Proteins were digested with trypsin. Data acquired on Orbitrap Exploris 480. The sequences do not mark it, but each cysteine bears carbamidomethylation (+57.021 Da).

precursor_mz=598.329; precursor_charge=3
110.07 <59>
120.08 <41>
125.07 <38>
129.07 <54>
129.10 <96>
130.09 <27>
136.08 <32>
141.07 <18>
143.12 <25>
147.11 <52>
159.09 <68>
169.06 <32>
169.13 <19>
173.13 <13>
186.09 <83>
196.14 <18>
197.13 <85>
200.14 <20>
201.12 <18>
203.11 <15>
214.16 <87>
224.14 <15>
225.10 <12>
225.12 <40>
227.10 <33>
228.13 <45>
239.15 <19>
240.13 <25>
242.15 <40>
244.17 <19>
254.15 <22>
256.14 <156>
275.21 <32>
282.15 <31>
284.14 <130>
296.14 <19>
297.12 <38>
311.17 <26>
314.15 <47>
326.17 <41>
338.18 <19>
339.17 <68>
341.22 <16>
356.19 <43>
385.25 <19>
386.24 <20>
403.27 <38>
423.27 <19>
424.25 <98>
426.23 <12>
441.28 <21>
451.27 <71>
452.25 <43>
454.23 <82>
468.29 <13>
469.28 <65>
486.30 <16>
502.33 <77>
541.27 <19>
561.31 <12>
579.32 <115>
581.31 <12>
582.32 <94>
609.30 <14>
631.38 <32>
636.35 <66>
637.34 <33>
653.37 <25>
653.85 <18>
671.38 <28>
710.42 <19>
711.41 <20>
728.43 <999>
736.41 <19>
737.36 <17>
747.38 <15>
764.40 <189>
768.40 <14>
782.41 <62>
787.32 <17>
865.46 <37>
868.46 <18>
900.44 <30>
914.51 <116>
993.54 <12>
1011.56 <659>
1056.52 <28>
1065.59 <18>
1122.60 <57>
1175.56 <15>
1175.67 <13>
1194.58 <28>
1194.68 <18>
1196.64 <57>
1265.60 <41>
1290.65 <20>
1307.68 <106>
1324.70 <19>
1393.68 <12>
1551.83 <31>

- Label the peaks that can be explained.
  147.11: y(1)
275.21: y(2)
403.27: y(3)
502.33: y(4)
631.38: y(5)
728.43: y(6)
914.51: y(7)
1011.56: y(8)
1196.64: y(10)
1324.70: y(11)
1551.83: y(14)
242.15: b(2)
356.19: b(4)
469.28: b(5)
782.41: b(8)
129.10: y(1)-H2O
130.09: y(1)-NH3
385.25: y(3)-H2O
386.24: y(3)-NH3
710.42: y(6)-H2O
1122.60: y(9)-NH3
561.31: y(9)-H2O²⁺
1307.68: y(11)-NH3
653.85: y(11)-H2O²⁺
224.14: b(2)-H2O
225.12: b(2)-NH3
282.15: b(3)-NH3
338.18: b(4)-H2O
339.17: b(4)-NH3
451.27: b(5)-H2O
452.25: b(5)-NH3
579.32: b(6)-H2O
636.35: b(7)-H2O
637.34: b(7)-NH3
764.40: b(8)-H2O
214.16: a(2)
441.28: a(5)
186.09: int. QG
200.14: int. VQ-CO
227.10: int. PE
228.13: int. VQ
256.14: int. PW-CO
284.14: int. PW
314.15: int. QGQ
326.17: int. PEV
341.22: int. LGGI
454.23: int. PEVQ
582.32: int. PEVQK
609.30: int. PWPEV
737.36: int. PWPEVQ
159.09: Imm-W

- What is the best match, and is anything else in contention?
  {"QLGGIQGQPWPEVQKK": "very strong, 99%"}

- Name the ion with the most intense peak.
  m/z 728.43 represents y(6), namely the last 6 residues (PEVQKK), charge 1+.